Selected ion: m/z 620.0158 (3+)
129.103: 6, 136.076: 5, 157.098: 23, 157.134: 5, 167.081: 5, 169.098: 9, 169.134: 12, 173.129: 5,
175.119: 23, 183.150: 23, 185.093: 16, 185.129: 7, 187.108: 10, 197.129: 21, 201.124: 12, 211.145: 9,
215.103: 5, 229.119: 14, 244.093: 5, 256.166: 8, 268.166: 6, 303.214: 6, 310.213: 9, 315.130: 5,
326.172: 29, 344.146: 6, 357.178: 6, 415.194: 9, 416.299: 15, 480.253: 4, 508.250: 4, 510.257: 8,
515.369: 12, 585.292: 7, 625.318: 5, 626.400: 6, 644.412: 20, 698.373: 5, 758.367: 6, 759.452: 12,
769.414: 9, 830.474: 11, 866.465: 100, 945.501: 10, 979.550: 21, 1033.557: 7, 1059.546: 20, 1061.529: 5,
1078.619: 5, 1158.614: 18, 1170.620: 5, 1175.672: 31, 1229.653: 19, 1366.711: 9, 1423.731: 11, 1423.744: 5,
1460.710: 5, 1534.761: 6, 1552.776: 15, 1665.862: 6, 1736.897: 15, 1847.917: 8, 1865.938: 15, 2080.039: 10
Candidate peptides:
#1 LDQAALAPVLPALSHWR (0.99)
Elemental formula: C86H136N24O22
Mass error: -0.3 ppm
Bond coverage: 10 of 16
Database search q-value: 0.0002
Protein's organism: Streptomyces rimosus
Measured neutral mass: 1857.026 Da
Stretches of unproven order: L1-D2, A4-A7, S14-W16
Marked peaks: 175.119 y(1); 201.124 a(2); 229.119 b(2); 256.166 int AAL; 268.166 int APV; 310.213 int PVL; 315.130 int DQA; 357.178 b(3); 585.292 y(4); 698.373 y(5); 769.414 y(6); 866.465 y(7); 979.550 y(8); 1078.619 y(9); 1175.672 y(10)

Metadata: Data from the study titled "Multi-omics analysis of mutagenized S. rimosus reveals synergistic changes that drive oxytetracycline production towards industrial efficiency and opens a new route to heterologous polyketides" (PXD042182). The biological material was derived from Streptomyces rimosus subsp. rimosus. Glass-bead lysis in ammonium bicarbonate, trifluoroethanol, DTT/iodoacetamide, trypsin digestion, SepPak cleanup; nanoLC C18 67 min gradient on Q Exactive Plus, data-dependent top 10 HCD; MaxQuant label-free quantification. Experimental condition: material: cells. The proteins were cleaved with trypsin. These are deconvoluted peaks, so an ion of higher charge, the precursor included, can appear at its 1+ m/z.